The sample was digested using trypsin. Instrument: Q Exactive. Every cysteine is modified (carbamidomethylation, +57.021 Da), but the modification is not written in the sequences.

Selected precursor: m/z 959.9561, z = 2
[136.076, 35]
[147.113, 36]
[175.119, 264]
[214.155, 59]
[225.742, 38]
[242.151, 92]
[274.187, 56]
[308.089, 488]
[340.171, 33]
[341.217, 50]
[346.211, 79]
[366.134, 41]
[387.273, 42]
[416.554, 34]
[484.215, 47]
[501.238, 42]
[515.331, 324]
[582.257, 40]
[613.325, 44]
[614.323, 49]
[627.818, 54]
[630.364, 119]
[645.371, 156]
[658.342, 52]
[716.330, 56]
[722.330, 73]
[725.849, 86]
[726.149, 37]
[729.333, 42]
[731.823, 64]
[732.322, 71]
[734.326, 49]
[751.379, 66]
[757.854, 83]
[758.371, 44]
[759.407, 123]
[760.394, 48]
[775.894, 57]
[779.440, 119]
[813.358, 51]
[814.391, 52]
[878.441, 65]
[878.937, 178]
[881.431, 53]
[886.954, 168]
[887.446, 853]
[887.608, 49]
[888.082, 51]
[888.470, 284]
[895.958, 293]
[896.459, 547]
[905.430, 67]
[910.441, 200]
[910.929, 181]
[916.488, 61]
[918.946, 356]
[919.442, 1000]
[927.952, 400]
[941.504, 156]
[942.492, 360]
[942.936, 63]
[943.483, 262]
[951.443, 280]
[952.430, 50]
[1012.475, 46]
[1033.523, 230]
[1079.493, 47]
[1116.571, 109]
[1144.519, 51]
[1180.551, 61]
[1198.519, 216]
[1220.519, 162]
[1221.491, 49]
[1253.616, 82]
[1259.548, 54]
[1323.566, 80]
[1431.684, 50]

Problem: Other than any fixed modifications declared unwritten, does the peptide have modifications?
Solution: The answer is yes: oxidation on M4 and oxidation on M7.

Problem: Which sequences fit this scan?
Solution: QLVM(ox)NHM(ox)HHEDQLVR, firm, 99%

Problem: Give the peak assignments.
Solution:
y1+ 175.12
y2+ 274.19
y3+ 387.27
y4+ 515.33
y5+ 630.36
y6+ 759.41
y7+ 896.46
y8+ 1033.52
y9+ 1180.55
y11++ 716.33
b2+ 242.15
b3+ 341.22
y5-NH3+ 613.33
y7-H2O+ 878.44
y10-CH4SO+ 1253.62
b6-NH3+ 722.33
a2+ 214.16
precursor-CH4SO++ 927.95
precursor-NH3++ 951.44